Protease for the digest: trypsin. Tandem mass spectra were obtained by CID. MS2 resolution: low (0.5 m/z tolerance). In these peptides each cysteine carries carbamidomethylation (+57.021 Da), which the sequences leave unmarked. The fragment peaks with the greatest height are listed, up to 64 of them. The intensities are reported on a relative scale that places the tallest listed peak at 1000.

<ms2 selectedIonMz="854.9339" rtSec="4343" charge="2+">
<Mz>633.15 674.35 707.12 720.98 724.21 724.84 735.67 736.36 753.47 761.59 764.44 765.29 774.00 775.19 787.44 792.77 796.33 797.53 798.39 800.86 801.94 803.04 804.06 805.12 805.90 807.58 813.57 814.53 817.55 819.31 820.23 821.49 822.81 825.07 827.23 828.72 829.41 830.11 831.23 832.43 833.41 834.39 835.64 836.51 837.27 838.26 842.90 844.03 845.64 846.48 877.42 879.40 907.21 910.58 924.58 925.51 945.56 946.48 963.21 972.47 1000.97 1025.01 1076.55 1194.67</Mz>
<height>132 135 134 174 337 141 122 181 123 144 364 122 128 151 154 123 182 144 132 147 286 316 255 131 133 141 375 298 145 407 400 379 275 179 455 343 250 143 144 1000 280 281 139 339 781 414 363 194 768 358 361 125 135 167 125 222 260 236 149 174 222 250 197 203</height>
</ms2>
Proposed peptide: VIEYQMLPCLDLSK
Chance of being right: 90%
Modified residues: only the fixed ones
Formula: C76H125N17O23S2
Precursor mass error: -2.5 ppm
Backbone bonds with an ion: 3 of 13
Peaks accounted for: b5+ = 633.15 | a6+ = 736.36 | b6+ = 764.44 | b6+ 13C = 765.29 | y7+ = 832.43 | y7+ 13C = 833.41 | p-H2O++ = 845.64 | b7+ = 877.42 | y8+ = 945.56 | y9+ = 1076.55